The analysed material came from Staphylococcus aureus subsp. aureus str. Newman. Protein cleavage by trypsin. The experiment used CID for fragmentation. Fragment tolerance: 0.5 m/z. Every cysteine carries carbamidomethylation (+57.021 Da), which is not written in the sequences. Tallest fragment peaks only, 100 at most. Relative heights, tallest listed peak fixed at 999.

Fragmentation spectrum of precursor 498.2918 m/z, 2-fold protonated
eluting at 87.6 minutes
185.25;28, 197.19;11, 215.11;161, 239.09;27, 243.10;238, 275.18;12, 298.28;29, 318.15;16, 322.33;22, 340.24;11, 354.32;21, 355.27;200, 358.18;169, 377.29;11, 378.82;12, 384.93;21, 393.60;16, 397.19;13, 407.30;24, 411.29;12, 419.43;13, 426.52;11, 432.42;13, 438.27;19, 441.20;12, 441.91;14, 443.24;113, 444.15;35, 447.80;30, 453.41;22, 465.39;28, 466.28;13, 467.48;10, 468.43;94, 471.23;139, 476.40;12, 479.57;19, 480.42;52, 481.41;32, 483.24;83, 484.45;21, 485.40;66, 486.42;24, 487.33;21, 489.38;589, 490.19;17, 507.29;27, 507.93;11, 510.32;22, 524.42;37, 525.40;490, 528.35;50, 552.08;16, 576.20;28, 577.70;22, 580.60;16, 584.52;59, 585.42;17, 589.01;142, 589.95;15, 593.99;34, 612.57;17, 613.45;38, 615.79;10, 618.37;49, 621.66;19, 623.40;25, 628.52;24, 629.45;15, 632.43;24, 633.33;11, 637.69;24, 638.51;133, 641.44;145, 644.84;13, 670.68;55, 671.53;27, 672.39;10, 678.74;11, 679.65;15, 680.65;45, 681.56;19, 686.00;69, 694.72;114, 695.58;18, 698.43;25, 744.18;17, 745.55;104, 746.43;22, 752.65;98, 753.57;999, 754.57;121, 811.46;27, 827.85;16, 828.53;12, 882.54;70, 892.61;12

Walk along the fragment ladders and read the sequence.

The precursor at m/z 498.2918 with charge 2+ has a neutral mass of 994.569 Da.

The y series is read from the C-terminus and starts from water plus a proton (19.018):
y ion 185.25: +166.23 = an unassigned stretch
y ion 298.28: +113.03 = L/I
y ion 355.27: +56.99 = G
y ion 468.43: +113.16 = L/I
y ion 525.40: +56.97 = G
y ion 638.51: +113.11 = L/I
y ion 753.57: +115.06 = D
y ion 882.54: +128.97 = E
The last y ion falls 113.04 short of MH+, which corresponds to L/I

Reading the b ions from the N-terminus, with a proton (1.007) as the start:
b2 243.10: +242.09 = tentatively E + L/I, or K/Q + N, order unknown
b3 358.18: +115.08 = D
b4 471.23: +113.05 = L/I
b5 528.35: +57.12 = G
b6 641.44: +113.09 = L/I
b7 698.43: +56.99 = G
b8 811.46: +113.03 = L/I
Going from the last b ion to the whole peptide (MH+ minus water): 166.11 = an unassigned stretch

So far the sequence reads LEDLGLGL(166.23 Da), with masses in place of the unread parts. L stands for leucine or isoleucine, which have the same mass.

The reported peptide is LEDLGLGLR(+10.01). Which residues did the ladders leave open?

166.23 Da is R(+10.01), whose residues add up to 166.109.
The peptide's calculated mass is 994.569 Da.

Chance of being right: 99%
Ion assignments: y1 at 185.25, a2 at 215.11, b2 at 243.10, y2 at 298.28, y3 at 355.27, b3 at 358.18, y4 at 468.43, b4 at 471.23, precursor-H2O^2 at 489.38, b5-H2O at 510.32, y5 at 525.40, b5 at 528.35, a6 at 613.45, b6-H2O at 623.40, y6 at 638.51, b6 at 641.44, b7 at 698.43, y7 at 753.57, y7 isotope at 754.57, b8 at 811.46, y8 at 882.54